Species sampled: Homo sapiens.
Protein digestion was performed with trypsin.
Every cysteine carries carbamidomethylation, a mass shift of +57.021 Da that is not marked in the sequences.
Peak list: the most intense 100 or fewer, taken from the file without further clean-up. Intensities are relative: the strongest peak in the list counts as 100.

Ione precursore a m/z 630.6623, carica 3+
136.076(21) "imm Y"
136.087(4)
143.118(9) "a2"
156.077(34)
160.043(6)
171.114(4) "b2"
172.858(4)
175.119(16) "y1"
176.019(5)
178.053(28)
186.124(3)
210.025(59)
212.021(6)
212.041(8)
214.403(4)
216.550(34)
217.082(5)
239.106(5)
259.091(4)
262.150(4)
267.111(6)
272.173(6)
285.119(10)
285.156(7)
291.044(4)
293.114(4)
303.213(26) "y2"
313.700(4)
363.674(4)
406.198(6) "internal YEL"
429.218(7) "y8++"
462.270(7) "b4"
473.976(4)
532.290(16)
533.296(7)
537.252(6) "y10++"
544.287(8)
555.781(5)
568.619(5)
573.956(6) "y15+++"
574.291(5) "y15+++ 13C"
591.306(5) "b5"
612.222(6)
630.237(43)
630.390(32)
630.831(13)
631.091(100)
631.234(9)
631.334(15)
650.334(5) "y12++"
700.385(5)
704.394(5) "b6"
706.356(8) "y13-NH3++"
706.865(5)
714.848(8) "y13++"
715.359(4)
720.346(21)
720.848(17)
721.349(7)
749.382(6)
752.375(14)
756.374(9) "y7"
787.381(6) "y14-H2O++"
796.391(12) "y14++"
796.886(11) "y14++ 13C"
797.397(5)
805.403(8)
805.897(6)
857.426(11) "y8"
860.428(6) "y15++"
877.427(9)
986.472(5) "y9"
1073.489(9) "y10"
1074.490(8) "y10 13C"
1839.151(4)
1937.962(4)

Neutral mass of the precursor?
Taking the proton mass 1.00728 off the m/z and then multiplying by 3 gives 1888.965 Da.

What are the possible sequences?
GLKYELISETGGSHDKR [very high]